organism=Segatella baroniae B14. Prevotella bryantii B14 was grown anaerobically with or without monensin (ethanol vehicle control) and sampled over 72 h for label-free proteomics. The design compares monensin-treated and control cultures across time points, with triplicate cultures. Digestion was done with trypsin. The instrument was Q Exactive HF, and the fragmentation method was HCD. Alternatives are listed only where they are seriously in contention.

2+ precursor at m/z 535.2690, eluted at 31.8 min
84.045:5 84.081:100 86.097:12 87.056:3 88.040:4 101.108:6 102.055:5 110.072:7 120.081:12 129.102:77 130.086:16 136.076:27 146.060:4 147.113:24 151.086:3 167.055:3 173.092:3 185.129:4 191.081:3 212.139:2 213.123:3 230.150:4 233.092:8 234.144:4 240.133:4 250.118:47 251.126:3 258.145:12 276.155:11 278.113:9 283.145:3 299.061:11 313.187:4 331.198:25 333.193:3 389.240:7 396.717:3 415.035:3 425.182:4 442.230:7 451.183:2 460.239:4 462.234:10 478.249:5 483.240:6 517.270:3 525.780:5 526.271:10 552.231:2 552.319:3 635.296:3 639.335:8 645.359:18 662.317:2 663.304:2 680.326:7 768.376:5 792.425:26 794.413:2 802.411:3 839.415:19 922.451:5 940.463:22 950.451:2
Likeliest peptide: NYFGKEPSK (0.99)
Formula: C49H72N12O15 | Precursor mass error: -0.5 ppm | Matched intensity: 66% | Neutral mass: 1068.523 Da | Stretches of unproven order: G4-K5
Peaks accounted for: 84.081 immonium K-NH3 | 129.102 y1-H2O | 250.118 a2 | 136.076 immonium Y | 792.425 y7 | 331.198 y3 | 147.113 y1 | 645.359 y6 | 130.086 y1-NH3 | 120.081 immonium F | 462.234 internal FGKE | 278.113 b2 | 442.230 y4-H2O | 101.108 immonium K | 102.055 immonium E | 84.045 immonium E-H2O | 478.249 y8^2 | 425.182 b3 | 234.144 y2 | 313.187 y3-H2O | 460.239 y4 | 87.056 a1 | 333.193 internal FGK | 396.717 y7^2
Probably mixed in: KTAESYIEK, 2+, precursor 534.78. Ions: 230.150 b2 | 276.155 y2 | 389.240 y3 | 639.335 y5 | 680.326 b6 | 768.376 y6 | 839.415 y7 | 922.451 b8 | 940.463 y8